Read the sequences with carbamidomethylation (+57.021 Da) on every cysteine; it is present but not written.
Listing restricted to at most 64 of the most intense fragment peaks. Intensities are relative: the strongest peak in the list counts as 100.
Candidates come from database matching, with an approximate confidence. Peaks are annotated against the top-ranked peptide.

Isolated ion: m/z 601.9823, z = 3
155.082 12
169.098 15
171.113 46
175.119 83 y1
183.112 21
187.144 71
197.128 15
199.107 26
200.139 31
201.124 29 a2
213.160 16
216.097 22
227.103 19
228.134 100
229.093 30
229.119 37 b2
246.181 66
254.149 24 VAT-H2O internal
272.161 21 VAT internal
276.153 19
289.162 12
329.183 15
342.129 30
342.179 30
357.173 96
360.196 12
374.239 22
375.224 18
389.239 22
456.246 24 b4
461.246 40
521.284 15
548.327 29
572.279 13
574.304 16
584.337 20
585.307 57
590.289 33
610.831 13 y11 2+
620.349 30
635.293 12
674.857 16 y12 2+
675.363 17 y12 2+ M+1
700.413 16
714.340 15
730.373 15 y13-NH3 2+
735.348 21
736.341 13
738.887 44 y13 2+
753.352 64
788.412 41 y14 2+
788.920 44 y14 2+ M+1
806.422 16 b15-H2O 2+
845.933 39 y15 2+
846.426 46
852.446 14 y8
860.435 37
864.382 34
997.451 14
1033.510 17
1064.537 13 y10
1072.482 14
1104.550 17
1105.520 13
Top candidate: LDVQQRPN[Deamidated]GSYVATVR (probable, 95%)
Mods: deamidation on N8 | Precursor error: -1.4 ppm | Matched intensity: 27% | Bonds covered: 8 of 15 | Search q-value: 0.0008 | Protein match: Type IV-pili assembly fimV-related transmembrane protein (Rmet_2470, Q1LKH9) | Protein positions: 96-111 | Precursor neutral mass: 1802.925 Da | Stretches of unproven order: P7-N8, G9-V15

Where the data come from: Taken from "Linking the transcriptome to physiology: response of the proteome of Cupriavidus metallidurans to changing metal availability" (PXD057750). Sample: Cupriavidus metallidurans CH34. Recorded for this sample: medium: Tris-buffered mineral salt medium with sodium gluconate. Proteolytic enzyme: trypsin. Precursors were fragmented using HCD; instrument: Orbitrap Exploris 480.